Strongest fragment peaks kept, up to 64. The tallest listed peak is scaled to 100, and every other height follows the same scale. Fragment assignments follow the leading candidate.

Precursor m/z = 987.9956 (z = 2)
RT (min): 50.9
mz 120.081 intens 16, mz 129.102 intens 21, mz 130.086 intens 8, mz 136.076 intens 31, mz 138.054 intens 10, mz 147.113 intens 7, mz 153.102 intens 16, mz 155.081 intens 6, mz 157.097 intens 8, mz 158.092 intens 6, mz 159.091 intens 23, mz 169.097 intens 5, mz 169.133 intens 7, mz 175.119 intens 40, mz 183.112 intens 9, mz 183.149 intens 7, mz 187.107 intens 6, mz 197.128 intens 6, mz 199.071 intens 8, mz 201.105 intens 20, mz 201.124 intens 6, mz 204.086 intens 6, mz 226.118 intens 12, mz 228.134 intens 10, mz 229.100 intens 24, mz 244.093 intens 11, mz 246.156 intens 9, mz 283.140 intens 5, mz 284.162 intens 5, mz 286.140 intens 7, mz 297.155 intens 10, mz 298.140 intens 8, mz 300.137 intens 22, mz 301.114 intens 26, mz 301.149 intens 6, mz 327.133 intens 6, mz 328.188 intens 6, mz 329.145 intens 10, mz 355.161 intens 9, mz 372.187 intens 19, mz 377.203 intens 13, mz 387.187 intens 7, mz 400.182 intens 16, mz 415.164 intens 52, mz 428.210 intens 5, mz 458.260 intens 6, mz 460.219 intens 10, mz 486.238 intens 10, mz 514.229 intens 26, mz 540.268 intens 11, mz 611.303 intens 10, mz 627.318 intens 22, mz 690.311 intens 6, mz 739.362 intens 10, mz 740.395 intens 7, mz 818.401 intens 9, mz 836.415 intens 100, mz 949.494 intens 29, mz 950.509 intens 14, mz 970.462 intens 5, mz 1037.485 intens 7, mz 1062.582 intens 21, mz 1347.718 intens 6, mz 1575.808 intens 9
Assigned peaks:
ion	m/z
y1 +K	147.11
y3 +TE	377.20
y4 +Y	540.27
y5 +A	611.30
y7 +GA	739.36
y8 +P	836.42
y9 +L	949.49
y10 +I	1062.58
y13 +ADV	1347.72
y15 +PM	1575.81
b4	329.15
b5 +A	400.18
y1-18	129.10
y1-17	130.09
y8-18	818.40
a4	301.15
a5	372.19
int GAP	226.12
int VGA	228.13
int ADV	286.14
int PGAA	297.16
int APM	300.14
int DVI	328.19
int PMAD	415.16
int PGAAY	460.22
int PMADV	514.23
int PMADVI	627.32
immonium Y	136.08
Ranked matches:
1. GDVGAPMADVILPGAAYTEK | high
Mods: none
Chemical formula: C87H139N21O29S
Intensity explained: 58%
Cleavages seen: 11 of 19
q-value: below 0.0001
Organism: Mus musculus
Peptide ends: one end was not made by the enzyme
Order not fixed by the main ion series: G1-G4, P6-M7, A8-V10, G14-A15, T18-E19

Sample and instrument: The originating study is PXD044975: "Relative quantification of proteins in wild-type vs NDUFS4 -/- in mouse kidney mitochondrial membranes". The biological material was derived from Mus musculus. Recorded for this sample: material: kidney mitochondrial membranes; genotype: wild type; health: healthy; time: age 4-5 weeks. Enzymatic digestion was performed using trypsin. Spectra were recorded on Q Exactive HF using HCD fragmentation.